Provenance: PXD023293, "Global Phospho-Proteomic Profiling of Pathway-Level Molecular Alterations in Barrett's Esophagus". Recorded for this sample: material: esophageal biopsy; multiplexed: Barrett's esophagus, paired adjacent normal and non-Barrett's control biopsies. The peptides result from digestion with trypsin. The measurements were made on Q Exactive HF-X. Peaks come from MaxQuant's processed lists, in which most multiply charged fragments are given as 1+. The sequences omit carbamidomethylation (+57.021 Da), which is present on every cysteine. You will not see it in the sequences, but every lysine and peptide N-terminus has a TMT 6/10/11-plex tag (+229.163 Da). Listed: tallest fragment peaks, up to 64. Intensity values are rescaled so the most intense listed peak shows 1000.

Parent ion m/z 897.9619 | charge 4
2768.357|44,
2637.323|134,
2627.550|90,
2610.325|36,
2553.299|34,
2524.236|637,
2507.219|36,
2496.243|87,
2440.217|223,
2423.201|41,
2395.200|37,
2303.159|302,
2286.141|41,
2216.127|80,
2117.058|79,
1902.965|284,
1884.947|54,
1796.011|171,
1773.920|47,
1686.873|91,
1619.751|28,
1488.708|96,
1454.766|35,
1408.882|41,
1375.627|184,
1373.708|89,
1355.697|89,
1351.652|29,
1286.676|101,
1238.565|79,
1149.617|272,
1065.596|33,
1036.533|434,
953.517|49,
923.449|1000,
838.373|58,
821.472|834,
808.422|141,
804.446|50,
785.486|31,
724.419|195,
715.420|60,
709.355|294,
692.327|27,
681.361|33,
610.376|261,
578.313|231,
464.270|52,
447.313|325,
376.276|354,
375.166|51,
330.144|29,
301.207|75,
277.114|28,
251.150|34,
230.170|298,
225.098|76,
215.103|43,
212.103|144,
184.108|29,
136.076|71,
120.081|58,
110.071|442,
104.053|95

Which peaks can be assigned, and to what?
376.276 = y(1) +K | 447.313 = y(2) +A | 610.376 = y(3) +Y | 724.419 = y(4) +N | 821.472 = y(5) +P | 1065.596 = y(7) +IM | 1773.920 = y(12) | 1902.965 = y(13) +E | 2117.058 = y(15) +VD | 2216.127 = y(16) +V | 2303.159 = y(17) +S | 2440.217 = y(18) +H | 2553.299 = y(19) +I | 301.207 = b(1) +A | 464.270 = b(2) +Y | 578.313 = b(3) +N | 709.355 = b(4) +M | 808.422 = b(5) +V | 923.449 = b(6) +D | 1036.533 = b(7) +I | 1149.617 = b(8) +I | 1286.676 = b(9) +H | 1373.708 = b(10) +S | 1686.873 = b(13) +VVD | 2395.200 = b(18) | 2524.236 = b(19) +E | 2637.323 = b(20) +I | 2768.357 = b(21) +M | 804.446 = y(5)-NH3 | 1884.947 = y(13)-H2O | 2286.141 = y(17)-NH3 | 2423.201 = y(18)-NH3 | 692.327 = b(4)-NH3 | 1355.697 = b(10)-H2O | 1454.766 = b(11)-H2O | 2507.219 = b(19)-NH3 | 681.361 = a(4) | 2496.243 = a(19) | 184.108 = internal PN-CO | 212.103 = internal PN | 215.103 = internal VD | 225.098 = internal HS | 251.150 = internal IH | 375.166 = internal PNY | 104.053 = Imm-M | 110.071 = Imm-H | 120.081 = Imm-F | 136.076 = Imm-Y | 230.170 = intact tag

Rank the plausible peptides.
AYNMVDIIHSVVDEREFFEIMPNYAK (confidence 99%)

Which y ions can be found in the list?
y1, y2, y3, y4, y5, y7, y12, y13, y15, y16, y17, y18 and y19.

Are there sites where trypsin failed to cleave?
Total missed: 1 (after R15).

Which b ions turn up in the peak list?
b1, b2, b3, b4, b5, b6, b7, b8, b9, b10, b13, b18, b19, b20 and b21.

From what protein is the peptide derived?
Propionyl-CoA carboxylase beta chain, mitochondrial (PCCB, P05166), residues 313 to 338.